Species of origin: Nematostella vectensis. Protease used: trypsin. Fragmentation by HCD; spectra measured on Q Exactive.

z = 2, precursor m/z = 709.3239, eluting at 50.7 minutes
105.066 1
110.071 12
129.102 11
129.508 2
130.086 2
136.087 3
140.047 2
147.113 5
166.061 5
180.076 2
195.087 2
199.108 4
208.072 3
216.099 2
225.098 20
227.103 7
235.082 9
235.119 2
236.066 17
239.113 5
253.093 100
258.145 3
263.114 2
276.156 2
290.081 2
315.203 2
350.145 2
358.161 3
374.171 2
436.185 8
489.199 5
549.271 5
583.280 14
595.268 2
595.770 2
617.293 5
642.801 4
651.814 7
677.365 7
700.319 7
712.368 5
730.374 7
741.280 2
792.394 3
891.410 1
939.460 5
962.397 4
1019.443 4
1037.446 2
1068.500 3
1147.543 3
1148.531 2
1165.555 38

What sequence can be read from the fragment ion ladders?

Neutral mass 1416.633 Da (precursor m/z 709.3239, 2+).

y ladder (C-terminus first), start = water + proton (19.018):
y1 147.113: +128.095 = K
y2 276.156: +129.043 = E
y3 436.185: +160.029 = C(+57.02)
y4 549.271: +113.086 = L/I
y5 677.365: +128.094 = K
y6 792.394: +115.029 = D
y7 939.460: +147.066 = F
y8 1068.500: +129.040 = E
y9 1165.555: +97.055 = P
Remaining mass between the last y ion and MH+: 252.09 = perhaps D + H (order unknown)

b fragments, read from the N-terminus, starting with one proton (1.007):
b2 253.093: +252.086 = perhaps D + H (order unknown)
b3 350.145: +97.052 = P
b 741.280: +391.135 = residues not identified by this step

Partial sequence: {252.086}PEFDKLC(+57.02)EK. L stands for leucine or isoleucine, which have the same mass.

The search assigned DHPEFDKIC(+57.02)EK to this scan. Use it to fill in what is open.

252.086 Da is DH, whose residues add up to 252.086.
Its calculated mass is 1416.634 Da, and the precursor gives 1416.633.

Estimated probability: 99%
Ions assigned: 110.071 (Imm-H), 129.102 (y1-H2O), 130.086 (y1-NH3), 147.113 (y1), 199.108 (int(PE-CO)), 225.098 (a2), 227.103 (int(PE)), 235.082 (b2-H2O), 235.119 (int(HP)), 253.093 (b2), 258.145 (y2-H2O), 276.156 (y2), 290.081 (int(C(+57.02)E)), 350.145 (b3), 374.171 (int(PEF)), 436.185 (y3), 489.199 (int(PEFD)), 549.271 (y4), 583.280 (y9++), 617.293 (int(PEFDK)), 642.801 (y10-H2O++), 651.814 (y10++), 677.365 (y5), 700.319 (parent-H2O++), 730.374 (int(PEFDKI)), 741.280 (b6), 792.394 (y6), 939.460 (y7), 1068.500 (y8), 1147.543 (y9-H2O), 1148.531 (y9-NH3), 1165.555 (y9)